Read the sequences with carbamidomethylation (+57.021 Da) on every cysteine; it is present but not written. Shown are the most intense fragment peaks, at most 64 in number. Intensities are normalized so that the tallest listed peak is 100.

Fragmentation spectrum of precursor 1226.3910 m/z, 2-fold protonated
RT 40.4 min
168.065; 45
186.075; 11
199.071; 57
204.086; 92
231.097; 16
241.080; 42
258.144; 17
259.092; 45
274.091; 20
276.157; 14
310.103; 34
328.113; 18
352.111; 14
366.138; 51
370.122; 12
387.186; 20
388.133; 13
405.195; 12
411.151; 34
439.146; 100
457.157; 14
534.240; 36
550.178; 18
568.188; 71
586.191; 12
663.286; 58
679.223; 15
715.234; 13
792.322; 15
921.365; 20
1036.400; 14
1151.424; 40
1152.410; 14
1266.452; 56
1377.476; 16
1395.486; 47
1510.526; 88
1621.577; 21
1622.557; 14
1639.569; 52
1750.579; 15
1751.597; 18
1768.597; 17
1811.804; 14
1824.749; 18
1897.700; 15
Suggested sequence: EES[+79.9663]EEEEDEDDDEEEEEEK (0.99)
PTMs: phosphorylation on S3 | Elemental formula: C90H131N20O58P | Share of listed intensity explained: 55% | Cleavages seen: 14 of 18 | Precursor neutral mass: 2450.767 Da | Order not fixed by the main ion series: S3-E5, E18-K19
Labelled peaks:
  1510.526 y12
  663.286 y5
  1266.452 y10
  1639.569 y13
  1395.486 y11
  259.092 b2
  241.080 b2-H2O
  1151.424 y9
  534.240 y4
  1621.577 y13-H2O
  921.365 y7
  387.186 y3-H2O
  1751.597 y14-NH3
  328.113 b3-H3PO4
  1768.597 y14
  258.144 y2-H2O
  231.097 a2
  1377.476 y11-H2O
  792.322 y6
  1750.579 y14-H2O
  457.157 b4-H3PO4
  1622.557 y13-NH3
  1036.400 y8
  276.157 y2
  715.234 b6-H3PO4
  388.133 internal EEE
  586.191 b5-H3PO4
  405.195 y3
  370.122 internal EEE-H2O

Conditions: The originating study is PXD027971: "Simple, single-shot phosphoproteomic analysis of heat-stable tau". Organisms in this study: Macaca mulatta and Rattus norvegicus. Sample conditions: material: dorsolateral prefrontal cortex; time: 19.5 years of age; age group: aged, low tau phosphorylation; extract: heat-stable fraction, TiO2 phosphopeptide enrichment. Enzyme: trypsin. The experiment used Q Exactive as its mass spectrometer.